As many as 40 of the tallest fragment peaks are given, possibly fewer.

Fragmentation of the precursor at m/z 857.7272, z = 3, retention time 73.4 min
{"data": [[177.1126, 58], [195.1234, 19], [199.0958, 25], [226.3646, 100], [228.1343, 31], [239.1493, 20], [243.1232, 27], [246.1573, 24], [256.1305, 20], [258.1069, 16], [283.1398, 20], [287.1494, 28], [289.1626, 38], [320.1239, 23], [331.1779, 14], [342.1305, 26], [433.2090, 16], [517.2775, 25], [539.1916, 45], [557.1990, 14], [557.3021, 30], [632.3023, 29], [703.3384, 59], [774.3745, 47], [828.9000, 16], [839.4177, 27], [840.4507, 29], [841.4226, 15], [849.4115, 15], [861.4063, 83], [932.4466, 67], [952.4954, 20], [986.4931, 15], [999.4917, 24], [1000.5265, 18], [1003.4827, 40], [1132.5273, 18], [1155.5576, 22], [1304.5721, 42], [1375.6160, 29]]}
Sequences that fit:
1. C[+39.9949]TPGTGLGTSPALAGDEAASAADLDNR (likely)
Fragment annotation:
- y2, 289.1626
- y4, 517.2775
- y5, 632.3023
- y6, 703.3384
- y7, 774.3745
- y8, 861.4063
- y9, 932.4466
- y10, 1003.4827
- y11, 1132.5273
- y13, 1304.5721
- y14, 1375.6160
- y17++, 828.9000
- b6, 557.1990
- y25-NH3++, 1155.5576
- b6-H2O, 539.1916
- internal GLG, 228.1343
- internal TPG, 256.1305
- internal AAD, 258.1069

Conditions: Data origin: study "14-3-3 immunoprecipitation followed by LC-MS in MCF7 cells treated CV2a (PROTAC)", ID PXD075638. The sample derives from Homo sapiens. Experimental condition: strain: MCF7; material: cells; extract: pan-14-3-3 immunoprecipitation. Protein digestion was performed with trypsin. Run on Orbitrap Exploris 480, fragmented with HCD.